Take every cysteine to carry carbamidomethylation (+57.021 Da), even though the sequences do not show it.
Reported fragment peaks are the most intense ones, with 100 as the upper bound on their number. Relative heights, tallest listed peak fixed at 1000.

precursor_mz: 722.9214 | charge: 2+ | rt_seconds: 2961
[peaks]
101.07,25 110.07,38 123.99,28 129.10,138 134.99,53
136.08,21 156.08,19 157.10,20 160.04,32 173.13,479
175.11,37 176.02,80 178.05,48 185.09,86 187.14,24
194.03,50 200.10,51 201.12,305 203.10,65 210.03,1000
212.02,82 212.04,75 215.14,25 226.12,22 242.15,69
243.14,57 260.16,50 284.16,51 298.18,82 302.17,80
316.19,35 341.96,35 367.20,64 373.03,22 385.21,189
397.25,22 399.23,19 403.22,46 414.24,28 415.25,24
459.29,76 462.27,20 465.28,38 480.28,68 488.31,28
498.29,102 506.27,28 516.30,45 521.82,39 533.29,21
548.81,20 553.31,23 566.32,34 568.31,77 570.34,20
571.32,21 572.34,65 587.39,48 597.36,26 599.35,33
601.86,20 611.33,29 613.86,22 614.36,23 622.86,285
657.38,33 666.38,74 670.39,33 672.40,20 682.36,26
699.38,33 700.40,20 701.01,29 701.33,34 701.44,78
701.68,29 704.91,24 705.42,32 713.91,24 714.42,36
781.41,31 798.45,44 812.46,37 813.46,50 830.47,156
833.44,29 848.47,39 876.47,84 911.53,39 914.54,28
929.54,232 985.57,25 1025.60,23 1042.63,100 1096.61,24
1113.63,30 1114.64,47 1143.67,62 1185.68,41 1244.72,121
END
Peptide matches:
* TVTTLVENKKAQL, probability 0.99
Formula: C63H113N17O21
Error: -1.0 ppm
Bonds covered: 10 of 12
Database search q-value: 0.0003
Observed mass: 1443.828 Da
Peptide ends: one end was not made by the enzyme
Order taken from the database: E7-N8, K10-A11
Ions assigned: 260.16 = y2, 459.29 = y4, 587.39 = y5, 830.47 = y7, 929.54 = y8, 465.28 = y8++, 1042.63 = y9, 521.82 = y9++, 1143.67 = y10, 572.34 = y10++, 1244.72 = y11, 622.86 = y11++, 672.40 = y12++, 201.12 = b2, 302.17 = b3, 403.22 = b4, 516.30 = b5, 1185.68 = b11, 657.38 = b12++, 242.15 = y2-H2O, 243.14 = y2-NH3, 812.46 = y7-H2O, 911.53 = y8-H2O, 1025.60 = y9-NH3, 613.86 = y11-H2O++, 284.16 = b3-H2O, 385.21 = b4-H2O, 498.29 = b5-H2O, 597.36 = b6-H2O, 173.13 = a2, 488.31 = a5, 713.91 = precursor-H2O++, 175.11 = int. TT-CO, 185.09 = int. TT-H2O, 187.14 = int. TL-CO, 200.10 = int. AQ, 203.10 = int. TT, 215.14 = int. TL, 298.18 = int. TTL-H2O, 316.19 = int. TTL, 415.25 = int. VTTL, 101.07 = Q immonium, 714.42 = precursor-H2O++ isotope

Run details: The sample was sourced from Homo sapiens. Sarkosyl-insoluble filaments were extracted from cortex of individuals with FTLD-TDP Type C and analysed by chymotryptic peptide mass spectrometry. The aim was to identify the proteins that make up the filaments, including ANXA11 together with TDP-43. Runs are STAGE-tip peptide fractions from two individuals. Sample details: material: prefrontal cortex, sarkosyl-insoluble filament extract; clinical group: FTLD-TDP type C; extract: sarkosyl-insoluble, chymotrypsin digest; fraction: 3. The proteins underwent chymotrypsin digestion. MS/MS on Q Exactive Plus, fragmentation by HCD.